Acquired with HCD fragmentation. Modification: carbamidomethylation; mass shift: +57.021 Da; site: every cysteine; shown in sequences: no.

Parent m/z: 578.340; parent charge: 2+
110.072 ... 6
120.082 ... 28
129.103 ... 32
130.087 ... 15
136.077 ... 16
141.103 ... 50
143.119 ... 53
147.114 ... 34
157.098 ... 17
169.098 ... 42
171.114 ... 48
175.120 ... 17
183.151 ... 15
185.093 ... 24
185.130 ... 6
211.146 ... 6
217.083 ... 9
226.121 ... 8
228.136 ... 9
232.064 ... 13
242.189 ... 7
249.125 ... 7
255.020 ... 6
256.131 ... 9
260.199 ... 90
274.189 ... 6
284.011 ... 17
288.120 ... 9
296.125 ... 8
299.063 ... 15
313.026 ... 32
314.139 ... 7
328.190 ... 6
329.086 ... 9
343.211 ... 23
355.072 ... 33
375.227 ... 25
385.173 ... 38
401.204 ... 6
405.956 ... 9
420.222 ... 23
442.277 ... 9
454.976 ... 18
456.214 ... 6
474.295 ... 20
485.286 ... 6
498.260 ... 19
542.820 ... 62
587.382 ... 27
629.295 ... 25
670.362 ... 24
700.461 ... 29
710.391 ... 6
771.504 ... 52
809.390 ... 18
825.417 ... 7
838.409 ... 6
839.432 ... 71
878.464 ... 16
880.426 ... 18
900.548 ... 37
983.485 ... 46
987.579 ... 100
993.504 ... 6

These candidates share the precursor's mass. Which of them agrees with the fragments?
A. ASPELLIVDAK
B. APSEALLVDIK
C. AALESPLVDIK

B.

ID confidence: 0.99
Annotation:
  129.103 y1-H2O
  130.087 y1-NH3
  141.103 a2
  147.114 y1
  157.098 int(PS-CO)
  169.098 b2
  185.093 int(PS)
  185.130 int(AL)
  217.083 int(SE)
  228.136 a3
  242.189 y2-H2O
  256.131 b3
  260.199 y2
  288.120 int(SEA)
  296.125 int(PSE-H2O)
  314.139 int(PSE)
  328.190 int(LVD)
  375.227 y3
  385.173 b4
  401.204 int(SEAL)
  456.214 b5
  474.295 y4
  485.286 y9-H2O²⁺
  498.260 int(PSEAL)
  542.820 y10²⁺
  587.382 y5
  700.461 y6
  771.504 y7
  878.464 b9-H2O
  900.548 y8
  987.579 y9